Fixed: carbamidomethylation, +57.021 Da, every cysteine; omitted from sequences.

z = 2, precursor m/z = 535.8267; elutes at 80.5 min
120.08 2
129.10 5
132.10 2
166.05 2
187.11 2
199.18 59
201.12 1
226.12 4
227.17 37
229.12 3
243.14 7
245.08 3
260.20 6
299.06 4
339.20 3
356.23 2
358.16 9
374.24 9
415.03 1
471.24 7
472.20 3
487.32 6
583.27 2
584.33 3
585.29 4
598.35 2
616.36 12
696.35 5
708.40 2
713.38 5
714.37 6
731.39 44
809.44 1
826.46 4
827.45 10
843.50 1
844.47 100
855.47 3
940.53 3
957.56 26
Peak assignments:
y7: 844.47
a2: 199.18
y6: 731.39
b2: 227.17
y8: 957.56
y5: 616.36
y7-NH3: 827.45
y3: 374.24
internal IDE: 358.16
internal LIDE: 471.24
internal NK: 243.14
y2: 260.20
y6-NH3: 714.37
y4: 487.32
y6-H2O: 713.38
y7-H2O: 826.46
internal DELN: 472.20
y8-NH3: 940.53
b5: 584.33
internal ID: 229.12
internal DE: 245.08
y1: 132.10
y5-H2O: 598.35
y3-H2O: 356.23
internal ID-CO: 201.12
Candidate: LLIDELNKL
Reliability: firm, 99%
Also possible: -
Molecular formula: C49H87N11O15
Bonds covered: 8 of 8
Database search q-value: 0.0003
Source protein: Anillin (ANLN, Q9NQW6)
Observed mass: 1069.639 Da

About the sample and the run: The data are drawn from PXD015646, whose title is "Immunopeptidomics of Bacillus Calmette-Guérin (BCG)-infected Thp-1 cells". Recorded for this sample: organism: Homo sapiens infected with Mycobacterium bovis BCG; strain: THP-1; material: macrophage-like cells (PMA-differentiated); treatment: infection with BCG-GFP; extract: HLA class I-bound peptides (W6/32 immunoprecipitation); fraction: pooled odd HPLC fractions. The experiment did not involve protease digestion of the sample. The instrument used was Orbitrap Fusion Lumos.